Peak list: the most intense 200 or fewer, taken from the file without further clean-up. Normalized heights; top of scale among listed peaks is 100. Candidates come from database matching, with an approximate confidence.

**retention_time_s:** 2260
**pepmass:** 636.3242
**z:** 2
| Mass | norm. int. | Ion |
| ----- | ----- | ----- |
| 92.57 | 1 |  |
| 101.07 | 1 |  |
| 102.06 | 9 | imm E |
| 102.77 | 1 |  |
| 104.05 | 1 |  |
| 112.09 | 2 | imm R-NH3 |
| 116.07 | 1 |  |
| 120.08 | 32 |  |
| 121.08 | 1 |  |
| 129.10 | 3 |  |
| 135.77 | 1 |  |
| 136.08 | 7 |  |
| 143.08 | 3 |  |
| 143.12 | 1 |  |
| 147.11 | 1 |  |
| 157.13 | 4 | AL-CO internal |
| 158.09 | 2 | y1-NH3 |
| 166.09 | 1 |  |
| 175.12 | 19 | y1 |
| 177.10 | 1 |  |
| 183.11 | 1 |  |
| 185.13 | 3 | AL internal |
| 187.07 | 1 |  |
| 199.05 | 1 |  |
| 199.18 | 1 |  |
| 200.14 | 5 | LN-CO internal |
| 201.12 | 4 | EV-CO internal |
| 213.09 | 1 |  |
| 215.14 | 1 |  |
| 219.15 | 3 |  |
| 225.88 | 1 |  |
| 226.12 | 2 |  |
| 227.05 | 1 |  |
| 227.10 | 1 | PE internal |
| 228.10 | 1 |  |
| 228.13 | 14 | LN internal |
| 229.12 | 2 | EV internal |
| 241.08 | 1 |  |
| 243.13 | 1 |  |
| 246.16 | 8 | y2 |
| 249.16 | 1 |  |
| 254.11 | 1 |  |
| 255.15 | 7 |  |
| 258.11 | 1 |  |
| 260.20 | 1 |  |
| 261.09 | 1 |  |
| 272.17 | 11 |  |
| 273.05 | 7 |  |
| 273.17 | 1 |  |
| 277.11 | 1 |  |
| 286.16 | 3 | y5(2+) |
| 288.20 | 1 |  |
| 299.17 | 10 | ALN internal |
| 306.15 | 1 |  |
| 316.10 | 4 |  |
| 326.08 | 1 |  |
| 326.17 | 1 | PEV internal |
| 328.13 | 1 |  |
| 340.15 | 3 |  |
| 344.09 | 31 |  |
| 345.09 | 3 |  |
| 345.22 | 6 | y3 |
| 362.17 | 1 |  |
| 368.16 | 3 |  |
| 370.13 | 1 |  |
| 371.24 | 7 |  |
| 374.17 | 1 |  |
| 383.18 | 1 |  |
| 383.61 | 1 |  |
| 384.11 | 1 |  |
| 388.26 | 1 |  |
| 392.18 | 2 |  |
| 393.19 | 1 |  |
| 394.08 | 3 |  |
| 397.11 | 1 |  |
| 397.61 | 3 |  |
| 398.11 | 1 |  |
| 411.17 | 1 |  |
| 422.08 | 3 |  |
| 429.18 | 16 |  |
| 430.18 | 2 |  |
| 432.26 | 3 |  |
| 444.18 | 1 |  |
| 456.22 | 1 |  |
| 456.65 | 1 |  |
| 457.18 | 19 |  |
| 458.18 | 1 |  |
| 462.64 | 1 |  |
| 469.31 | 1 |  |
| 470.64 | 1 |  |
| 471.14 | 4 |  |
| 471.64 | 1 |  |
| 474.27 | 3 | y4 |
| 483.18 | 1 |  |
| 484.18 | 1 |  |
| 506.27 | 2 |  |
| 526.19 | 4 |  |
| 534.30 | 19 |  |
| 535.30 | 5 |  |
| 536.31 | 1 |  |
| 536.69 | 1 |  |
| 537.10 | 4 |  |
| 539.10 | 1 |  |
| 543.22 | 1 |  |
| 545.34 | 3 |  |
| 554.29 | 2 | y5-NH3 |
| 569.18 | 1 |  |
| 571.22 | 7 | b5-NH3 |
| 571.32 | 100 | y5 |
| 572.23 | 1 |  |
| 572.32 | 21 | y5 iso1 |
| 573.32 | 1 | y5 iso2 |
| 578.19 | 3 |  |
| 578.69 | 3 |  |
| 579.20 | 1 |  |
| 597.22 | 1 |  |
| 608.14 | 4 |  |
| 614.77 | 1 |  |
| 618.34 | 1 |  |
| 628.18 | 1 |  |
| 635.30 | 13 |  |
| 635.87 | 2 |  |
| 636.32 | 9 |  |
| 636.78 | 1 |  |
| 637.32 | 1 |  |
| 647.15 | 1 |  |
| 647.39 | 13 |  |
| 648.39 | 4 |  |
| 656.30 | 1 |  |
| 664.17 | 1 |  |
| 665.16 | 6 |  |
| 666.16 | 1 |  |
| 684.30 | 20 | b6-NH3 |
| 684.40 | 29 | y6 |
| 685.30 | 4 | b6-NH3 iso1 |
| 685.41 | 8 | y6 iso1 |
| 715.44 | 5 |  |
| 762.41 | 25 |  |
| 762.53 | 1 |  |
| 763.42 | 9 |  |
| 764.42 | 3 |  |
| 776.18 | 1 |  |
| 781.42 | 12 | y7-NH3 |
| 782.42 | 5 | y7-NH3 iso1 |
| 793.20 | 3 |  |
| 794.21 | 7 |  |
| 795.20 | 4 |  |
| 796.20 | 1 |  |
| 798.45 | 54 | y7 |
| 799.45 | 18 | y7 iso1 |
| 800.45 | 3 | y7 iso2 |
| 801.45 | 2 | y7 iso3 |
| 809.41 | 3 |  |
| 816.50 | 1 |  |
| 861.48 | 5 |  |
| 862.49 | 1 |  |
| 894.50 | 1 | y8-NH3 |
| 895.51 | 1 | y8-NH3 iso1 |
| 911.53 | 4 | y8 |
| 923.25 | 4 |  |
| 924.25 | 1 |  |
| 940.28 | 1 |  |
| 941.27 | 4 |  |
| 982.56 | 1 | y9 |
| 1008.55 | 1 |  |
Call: C(cam)EALNLPEVAR
How sure: 99%
Alternatives: none in contention
Mods: carbamidomethylation on C1; Calculated monoisotopic mass: 1270.6340 Da; Precursor mass error: -0.1 ppm; Matched intensity: 48%; Protein match: UDP-glucose 6-dehydrogenase (UGDH, O60701); Position in protein: 288-298; Protein's organism: Homo sapiens; Precursor neutral mass: 1270.634 Da; Residues whose order the peaks leave open: C1-E2

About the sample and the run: The origin of the sample is Homo sapiens. Sample details: run type: fraction series; strain: Hep3B; material: cells; health: hepatocellular carcinoma; method: Q Exactive, data-dependent LC-MS/MS; fraction: fraction 3. Fragmentation: HCD.